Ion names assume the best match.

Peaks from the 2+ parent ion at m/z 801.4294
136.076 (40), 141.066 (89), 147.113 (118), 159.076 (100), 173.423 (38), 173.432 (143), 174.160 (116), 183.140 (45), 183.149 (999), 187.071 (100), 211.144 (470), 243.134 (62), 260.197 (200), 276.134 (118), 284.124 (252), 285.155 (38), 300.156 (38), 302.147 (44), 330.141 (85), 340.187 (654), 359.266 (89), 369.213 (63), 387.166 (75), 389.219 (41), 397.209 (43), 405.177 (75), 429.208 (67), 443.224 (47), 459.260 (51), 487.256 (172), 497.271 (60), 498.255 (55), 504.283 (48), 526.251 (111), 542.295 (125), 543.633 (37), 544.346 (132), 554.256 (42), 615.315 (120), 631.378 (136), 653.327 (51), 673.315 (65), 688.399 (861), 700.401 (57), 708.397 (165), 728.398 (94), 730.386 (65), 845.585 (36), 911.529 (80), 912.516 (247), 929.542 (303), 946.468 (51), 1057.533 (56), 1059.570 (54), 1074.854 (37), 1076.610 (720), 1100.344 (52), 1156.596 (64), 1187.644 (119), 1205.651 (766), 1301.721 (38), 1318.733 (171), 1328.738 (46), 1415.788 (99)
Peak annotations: 147.113 [y1], 260.197 [y2], 359.266 [y3], 544.346 [y5], 631.378 [y6], 688.399 [y7], 929.542 [y9], 1076.610 [y10], 1205.651 [y11], 1318.733 [y12], 1415.788 [y13], 708.397 [y13²⁺], 187.071 [b2], 284.124 [b3], 397.209 [b4], 526.251 [b5], 673.315 [b6], 911.529 [y9-H2O], 912.516 [y9-NH3], 1187.644 [y11-H2O], 1301.721 [y12-NH3], 159.076 [a2], 369.213 [a4], 498.255 [a5], 183.149 [int(PI-CO)], 211.144 [int(PI)], 243.134 [int(IE)], 276.134 [int(FQ)], 285.155 [int(GQV)], 330.141 [int(GSGQ)], 340.187 [int(EPI)], 387.166 [int(EFQ-H2O)], 389.219 [int(FQL)], 405.177 [int(EFQ)], 487.256 [int(PIEF)], 615.315 [int(PIEFQ)], 728.398 [int(PIEFQL)]
Proposed sequence: GEPIEFQLGSGQVIK
Reliability: 99%
Error: -1.1 ppm
Intensity explained: 83%
Backbone bonds with an ion: 11 of 14
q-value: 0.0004
Source protein: peptidylprolyl isomerase (BVRB_7g168190, A0A0J8ER90)
Location: 70-84
Protein's organism: Beta vulgaris

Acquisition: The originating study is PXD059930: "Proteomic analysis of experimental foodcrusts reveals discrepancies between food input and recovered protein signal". The proteins were cleaved with trypsin. Run on Orbitrap Fusion, fragmented with HCD.